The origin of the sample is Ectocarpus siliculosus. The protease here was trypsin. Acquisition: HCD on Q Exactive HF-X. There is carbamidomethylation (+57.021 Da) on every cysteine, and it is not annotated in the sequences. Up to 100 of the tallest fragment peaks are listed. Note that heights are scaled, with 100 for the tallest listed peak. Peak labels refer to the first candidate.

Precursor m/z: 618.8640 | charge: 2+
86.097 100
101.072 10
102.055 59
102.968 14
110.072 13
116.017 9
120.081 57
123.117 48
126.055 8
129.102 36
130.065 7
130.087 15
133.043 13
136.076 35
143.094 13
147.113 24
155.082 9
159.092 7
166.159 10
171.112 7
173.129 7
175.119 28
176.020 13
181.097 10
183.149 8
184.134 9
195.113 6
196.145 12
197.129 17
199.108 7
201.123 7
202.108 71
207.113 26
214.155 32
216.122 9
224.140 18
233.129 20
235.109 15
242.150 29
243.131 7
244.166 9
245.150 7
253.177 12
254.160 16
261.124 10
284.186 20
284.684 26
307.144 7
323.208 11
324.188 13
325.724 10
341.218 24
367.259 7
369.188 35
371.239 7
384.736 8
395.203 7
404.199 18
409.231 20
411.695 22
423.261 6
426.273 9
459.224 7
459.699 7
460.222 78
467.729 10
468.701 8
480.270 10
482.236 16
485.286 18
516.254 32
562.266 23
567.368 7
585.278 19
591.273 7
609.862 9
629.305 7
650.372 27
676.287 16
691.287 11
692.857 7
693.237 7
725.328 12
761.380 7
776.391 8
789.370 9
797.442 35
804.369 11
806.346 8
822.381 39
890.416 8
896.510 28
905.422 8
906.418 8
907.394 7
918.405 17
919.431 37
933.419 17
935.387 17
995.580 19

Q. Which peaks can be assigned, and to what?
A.
  175.119 y1
  409.231 y3
  480.270 y4
  650.372 y6
  797.442 y7
  896.510 y8
  995.580 y9
  242.150 b2
  341.218 b3
  224.140 b2-H2O
  323.208 b3-H2O
  423.261 b4-NH3
  101.072 a1
  214.155 a2
  609.862 prec-H2O²⁺
  86.097 immonium L/I
  110.072 immonium H
  120.081 immonium F

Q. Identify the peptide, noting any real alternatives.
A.
  QLVVFGLAPHR - 0.99

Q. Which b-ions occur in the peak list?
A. b2 and b3.

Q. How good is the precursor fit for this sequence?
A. Theory gives m/z 618.8642; the error is then -0.3 ppm.

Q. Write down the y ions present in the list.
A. y1, y3, y4, y6, y7, y8 and y9.

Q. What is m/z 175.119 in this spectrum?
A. m/z 175.119 = y1; the last residue (R), charge 1+.